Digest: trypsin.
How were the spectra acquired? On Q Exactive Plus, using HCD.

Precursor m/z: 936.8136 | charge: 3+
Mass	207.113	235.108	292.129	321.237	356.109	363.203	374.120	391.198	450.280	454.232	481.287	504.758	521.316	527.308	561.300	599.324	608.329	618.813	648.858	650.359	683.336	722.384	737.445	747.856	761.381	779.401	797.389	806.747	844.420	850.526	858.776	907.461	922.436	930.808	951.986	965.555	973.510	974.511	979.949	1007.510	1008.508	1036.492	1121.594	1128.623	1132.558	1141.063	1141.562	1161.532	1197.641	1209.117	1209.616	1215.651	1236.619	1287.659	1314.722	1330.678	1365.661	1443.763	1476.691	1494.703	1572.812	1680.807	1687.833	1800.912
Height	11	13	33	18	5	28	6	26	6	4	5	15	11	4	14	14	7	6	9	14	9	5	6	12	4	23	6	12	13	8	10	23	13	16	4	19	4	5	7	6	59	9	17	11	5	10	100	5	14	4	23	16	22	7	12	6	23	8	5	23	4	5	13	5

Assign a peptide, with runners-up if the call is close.
SFGVK[Label:13C(6)15N(2)]PILDYSVEEDITQEEAEK[Label:13C(6)15N(2)]R[Label:13C(6)15N(4)], probability 0.99

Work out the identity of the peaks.
- 207.113: a2
- 235.108: b2
- 292.129: b3
- 321.237: y2
- 356.109: internal EED-H2O
- 363.203: a4
- 374.120: internal EED
- 391.198: b4
- 450.280: y3
- 454.232: y7^2
- 504.758: y8^2
- 521.316: y4
- 527.308: b5
- 561.300: y9^2
- 599.324: b11-H2O^2
- 608.329: b11^2
- 618.813: y10^2
- 648.858: b12-H2O^2
- 650.359: y5
- 683.336: y11^2
- 722.384: b13^2
- 737.445: b7
- 747.856: y12^2
- 779.401: y6
- 797.389: y13^2
- 844.420: b15^2
- 850.526: b8
- 858.776: y22^3
- 907.461: y7
- 922.436: y15^2
- 930.808: p-H2O^3
- 965.555: b9
- 979.949: y16^2
- 1008.508: y8
- 1036.492: y17^2
- 1121.594: y9
- 1128.623: b10
- 1132.558: y19-H2O^2
- 1141.562: y19^2
- 1197.641: b11-H2O
- 1209.616: y20^2
- 1215.651: b11
- 1236.619: y10
- 1287.659: y22^2
- 1314.722: b12
- 1365.661: y11
- 1443.763: b13
- 1476.691: y12-H2O
- 1494.703: y12
- 1572.812: b14
- 1680.807: y14
- 1687.833: b15
- 1800.912: b16